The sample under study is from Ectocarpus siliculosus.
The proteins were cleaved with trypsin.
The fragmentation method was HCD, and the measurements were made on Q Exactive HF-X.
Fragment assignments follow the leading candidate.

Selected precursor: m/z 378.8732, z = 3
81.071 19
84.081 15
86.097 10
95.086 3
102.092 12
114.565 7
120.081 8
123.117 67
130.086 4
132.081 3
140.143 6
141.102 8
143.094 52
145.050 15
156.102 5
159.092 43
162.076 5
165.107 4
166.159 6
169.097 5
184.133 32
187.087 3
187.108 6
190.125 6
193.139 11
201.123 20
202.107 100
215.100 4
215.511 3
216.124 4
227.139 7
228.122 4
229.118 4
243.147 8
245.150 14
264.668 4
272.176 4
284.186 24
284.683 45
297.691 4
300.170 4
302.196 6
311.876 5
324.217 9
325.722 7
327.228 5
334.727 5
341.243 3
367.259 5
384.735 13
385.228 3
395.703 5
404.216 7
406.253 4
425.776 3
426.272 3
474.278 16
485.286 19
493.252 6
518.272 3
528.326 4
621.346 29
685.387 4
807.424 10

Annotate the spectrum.
| m/z | ion |
|---|---|
| 474.28 | y4 |
| 621.35 | y5 |
| 807.42 | y6 |
| 404.22 | y6 2+ |
| 518.27 | y8 2+ |
| 215.10 | b2 |
| 130.09 | y1-NH3 |
| 395.70 | y6-NH3 2+ |
| 187.11 | a2 |
| 84.08 | Imm-K-NH3 |
| 86.10 | Imm-L/I |
| 120.08 | Imm-F |
| 159.09 | Imm-W |

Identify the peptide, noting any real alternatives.
VDLWFGNRK
Estimated confidence: 0.99

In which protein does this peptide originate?
Large ribosomal subunit protein uL6 alpha-beta domain-containing protein (Esi_0010_0136, D8LC26), residues 55 to 63.

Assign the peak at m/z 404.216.
That's y6 2+ at m/z 404.216, in other words the last 6 residues (WFGNRK), charge 2+.

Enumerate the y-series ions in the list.
y4, y5, y6 and y8.

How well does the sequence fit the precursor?
The mass error is -0.4 ppm, as the calculated m/z is 378.8733.